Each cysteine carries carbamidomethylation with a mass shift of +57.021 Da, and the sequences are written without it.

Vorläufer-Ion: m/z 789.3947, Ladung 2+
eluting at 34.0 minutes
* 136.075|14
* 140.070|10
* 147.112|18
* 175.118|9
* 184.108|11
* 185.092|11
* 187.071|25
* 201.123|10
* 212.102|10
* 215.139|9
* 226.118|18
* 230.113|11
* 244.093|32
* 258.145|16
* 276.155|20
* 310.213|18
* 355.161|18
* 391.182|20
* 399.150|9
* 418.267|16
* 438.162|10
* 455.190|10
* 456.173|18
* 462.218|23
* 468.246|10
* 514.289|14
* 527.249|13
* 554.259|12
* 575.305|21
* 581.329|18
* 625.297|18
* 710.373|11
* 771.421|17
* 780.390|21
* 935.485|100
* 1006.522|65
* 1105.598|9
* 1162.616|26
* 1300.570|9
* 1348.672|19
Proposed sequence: QTGEGVAPQEYTGIK (secure)
Molecular formula: C68H108N18O25; Mass error: +1.0 ppm; Observed mass: 1576.775 Da; Residues the ladder does not order: Q1-T2, G3-E4, P8-Q9, T12-I14
Explained peaks: y1 (147.112) | y4 (418.267) | y5 (581.329) | y6 (710.373) | y8 (935.485) | y8^2 (468.246) | y9 (1006.522) | y10 (1105.598) | y11 (1162.616) | y13 (1348.672) | b2 (230.113) | b2-18 (212.102) | b4-17 (399.150) | b5-18 (455.190) | b5-17 (456.173) | b6-18 (554.259) | b7-18 (625.297) | b13-18 (1300.570) | precursor-18^2 (780.390) | internal-GE (187.071) | internal-PQ (226.118) | internal-GEG (244.093) | internal-PQE (355.161) | imm Y (136.075)

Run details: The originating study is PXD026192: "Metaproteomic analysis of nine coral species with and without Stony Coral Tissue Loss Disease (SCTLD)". Sample conditions: organism: Dichocoenia stokesii; material: coral nubbin (tissue with skeleton). Digestion protease: trypsin. The experiment used Orbitrap Fusion Lumos as its mass spectrometer.